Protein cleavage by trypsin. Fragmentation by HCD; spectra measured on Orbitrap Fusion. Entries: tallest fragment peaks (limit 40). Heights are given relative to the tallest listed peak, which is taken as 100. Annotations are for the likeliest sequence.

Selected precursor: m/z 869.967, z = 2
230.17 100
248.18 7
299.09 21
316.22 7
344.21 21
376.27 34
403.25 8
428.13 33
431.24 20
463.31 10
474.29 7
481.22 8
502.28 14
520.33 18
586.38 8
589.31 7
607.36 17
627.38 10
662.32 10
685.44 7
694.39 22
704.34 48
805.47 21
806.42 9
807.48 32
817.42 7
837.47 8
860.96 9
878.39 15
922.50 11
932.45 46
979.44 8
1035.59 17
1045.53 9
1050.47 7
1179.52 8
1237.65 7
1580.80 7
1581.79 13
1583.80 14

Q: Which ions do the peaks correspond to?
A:
- 230.17: tag ion
- 316.22: a1
- 344.21: b1
- 376.27: y1
- 403.25: a2
- 431.24: b2
- 463.31: y2
- 474.29: a3
- 502.28: b3
- 520.33: y3
- 589.31: b4
- 607.36: y4
- 694.39: y5
- 704.34: b5
- 807.48: y6
- 817.42: b6
- 860.96: precursor-H2O++
- 922.50: y7
- 932.45: b7
- 1035.59: y8
- 1045.53: b8
- 1237.65: y10

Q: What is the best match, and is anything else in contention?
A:
1. (+229.16)-NSASDLDLSSGSK(+229.16)	99%

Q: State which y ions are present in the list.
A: y1, y2, y3, y4, y5, y6, y7, y8 and y10.